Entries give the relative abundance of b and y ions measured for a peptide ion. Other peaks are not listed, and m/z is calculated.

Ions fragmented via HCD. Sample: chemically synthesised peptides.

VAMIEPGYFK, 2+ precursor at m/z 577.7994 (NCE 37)
147.113	65	y1+
171.113	353	b2+
294.181	218	y2+
302.153	97	b3+
306.163	17	y5++
415.237	5	b4+
457.245	93	y3+
514.266	93	y4+
611.319	999	y5+
740.361	129	y6+
853.445	111	y7+
984.486	73	y8+
1055.523	50	y9+

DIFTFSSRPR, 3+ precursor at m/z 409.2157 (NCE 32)
175.119	54	y1+
214.640	4	y3++
229.118	66	b2+
258.156	9	y4++
272.172	85	y2+
301.672	31	y5++
375.206	164	y6++
425.730	378	y7++
428.273	7	y3+
499.264	999	y8++
515.305	24	y4+
555.806	5	y9++
602.337	80	y5+
749.405	88	y6+
850.453	33	y7+

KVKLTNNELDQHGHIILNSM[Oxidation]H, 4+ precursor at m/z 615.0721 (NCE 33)
156.077	999	y1+
228.171	96	b2+
303.112	73	y2+
309.139	5	y5++
342.724	22	b6++
356.266	33	b3+
365.681	5	y6++
390.144	108	y3+
399.745	34	b7++
464.267	70	b8++
469.350	23	b4+
473.226	6	y12+++
490.753	23	y8++
493.263	6	b13+++
504.187	134	y4+
510.921	15	y13+++
519.263	28	y9++
520.809	12	b9++
538.950	71	b14+++
570.397	17	b5+
576.644	24	b15+++
578.322	18	b10++
587.793	51	y10++
614.339	17	b16+++
617.271	168	y5+
651.822	27	y11++
690.048	11	b18+++
709.336	79	y12++
710.881	12	b12++
730.355	102	y6+
739.392	28	b13++
744.039	21	y19+++
765.878	92	y13++
777.062	9	y20+++
798.483	17	b7+
807.921	105	b14++
830.399	21	y14++
843.439	31	y7+
864.463	34	b15++
887.420	13	y15++
921.005	17	b16++
927.526	24	b8+
980.498	12	y8+
994.966	9	y17++
1037.520	20	y9+
1155.637	8	b10+

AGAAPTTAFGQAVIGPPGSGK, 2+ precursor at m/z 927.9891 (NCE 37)
129.066	91	b2+
147.113	29	y1+
200.103	490	b3+
204.134	46	y2+
271.140	99	b4+
291.166	59	y3+
348.188	54	y4+
368.193	23	b5+
445.241	279	y5+
542.293	979	y6+
570.288	38	b7+
599.315	999	y7+
641.325	24	b8+
712.399	367	y8+
788.394	14	b9+
792.923	6	y17++
811.467	132	y9+
882.504	114	y10+
973.474	11	b11+
1010.563	23	y11+
1044.511	12	b12+
1067.584	146	y12+
1214.653	97	y13+
1285.690	39	y14+
1386.738	25	y15+
1487.785	16	y16+
1584.838	31	y17+

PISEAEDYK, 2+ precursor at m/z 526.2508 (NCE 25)
147.113	51	y1+
211.144	374	b2+
298.176	56	b3+
310.176	364	y2+
425.203	42	y3+
427.219	28	b4+
477.724	11	y8++
498.256	30	b5+
554.246	25	y4+
625.283	67	y5+
627.298	15	b6+
742.325	250	b7+
754.325	53	y6+
841.357	999	y7+
905.389	20	b8+
954.441	153	y8+

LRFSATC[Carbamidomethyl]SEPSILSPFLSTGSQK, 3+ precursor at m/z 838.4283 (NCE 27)
147.113	41	y1+
304.156	50	y6++
482.759	223	y9++
520.273	58	y5+
526.275	73	y10++
526.745	55	b9++
607.305	162	y6+
618.788	36	b11++
675.330	62	b12++
676.378	115	b6+
720.389	86	y7+
731.401	176	y14++
775.388	107	b14++
836.408	64	b7+
839.438	999	y16++
867.457	94	y8+
964.510	678	y9+
1051.542	562	y10+
1052.483	555	b9+
1164.626	283	y11+
1236.568	70	b11+
1349.652	111	b12+
1461.795	100	y14+
1462.736	129	b13+
1549.768	74	b14+

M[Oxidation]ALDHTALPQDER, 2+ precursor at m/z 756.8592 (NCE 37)
175.119	332	y1+
219.080	158	b2+
304.162	999	y2+
332.164	142	b3+
644.300	500	y5+
757.384	287	y6+
828.421	449	y7+
929.469	411	y8+
1066.528	339	y9+

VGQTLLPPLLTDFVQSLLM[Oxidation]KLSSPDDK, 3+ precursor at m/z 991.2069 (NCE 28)
285.156	133	b3+
386.203	77	b4+
474.219	62	y4+
499.287	229	b5+
561.251	38	y5+
612.372	227	b6+
648.284	66	y6+
761.368	36	y7+
970.488	48	y17++
1132.098	45	y20++
1180.625	999	y21++
1206.185	61	b22++
1237.167	194	y22++

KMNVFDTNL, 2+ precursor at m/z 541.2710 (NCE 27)
132.102	892	y1+
246.145	517	y2+
418.702	197	b7++
473.254	820	b4+
620.323	681	b5+
735.349	999	b6+
836.397	686	b7+
950.440	826	b8+

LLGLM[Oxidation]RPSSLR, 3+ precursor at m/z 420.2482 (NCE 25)
175.119	11	y1+
227.175	62	b2+
284.197	7	b3+
288.203	2	y2+
358.214	4	y6++
375.235	1	y3+
397.281	1	b4+
431.732	28	y7++
488.274	23	y8++
516.785	999	y9++
559.320	10	y5+
573.327	289	y10++
971.534	1	b9+

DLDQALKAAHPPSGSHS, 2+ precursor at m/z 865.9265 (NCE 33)
106.050	3	y1+
229.118	106	b2+
243.109	88	y2+
330.141	24	y3+
344.145	81	b3+
387.162	27	y4+
472.204	73	b4+
474.194	39	y5+
538.268	14	y11++
543.241	216	b5+
571.247	133	y6+
594.810	27	y12++
630.328	27	y13++
656.325	59	b6+
668.300	999	y7+
694.357	54	y14++
744.876	8	b15++
751.871	48	y15++
784.420	7	b7+
805.359	101	y8+
808.413	33	y16++
813.405	58	b16++
855.457	72	b8+
876.396	80	y9+
926.494	58	b9+
947.433	177	y10+
1063.553	177	b10+
1075.528	132	y11+
1160.606	12	b11+
1188.612	75	y12+
1259.649	46	y13+

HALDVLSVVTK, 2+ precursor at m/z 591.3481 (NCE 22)
147.113	99	y1+
209.103	999	b2+
248.160	290	y2+
322.187	158	b3+
347.229	100	y3+
368.703	15	b7++
418.237	37	b8++
437.214	137	b4+
446.297	39	y4+
467.771	65	b9++
518.295	76	b10++
533.329	79	y5+
536.283	101	b5+
646.413	87	y6+
649.367	100	b6+
736.399	40	b7+
745.482	120	y7+
835.467	115	b8+
860.509	280	y8+
934.536	187	b9+
973.593	906	y9+
1035.583	63	b10+
1044.630	332	y10+

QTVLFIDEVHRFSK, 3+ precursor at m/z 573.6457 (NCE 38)
147.113	536	y1+
230.114	191	b2+
234.145	178	y2+
329.182	113	b3+
337.690	199	y5++
381.213	175	y3+
387.224	180	y6++
451.746	182	y7++
509.259	425	y8++
537.314	446	y4+
565.801	560	y9++
639.336	523	y10++
674.373	999	y5+
695.878	206	y11++
745.412	56	y12++
773.442	368	y6+
902.484	409	y7+
1017.511	969	y8+
1130.595	322	y9+
1277.664	130	y10+
1390.748	33	y11+

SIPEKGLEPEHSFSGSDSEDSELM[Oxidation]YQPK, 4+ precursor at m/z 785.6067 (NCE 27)
147.113	132	y1+
201.123	235	b2+
244.166	999	y2+
372.224	111	y3+
398.207	192	y6++
535.287	243	y4+
682.323	509	y5+
795.407	606	y6+
854.462	104	b8+
899.418	290	b17++
924.450	158	y7+
942.934	97	b18++
1007.455	114	b19++
1011.482	172	y8+
1064.969	186	b20++
1126.509	185	y9+
1173.006	204	b22++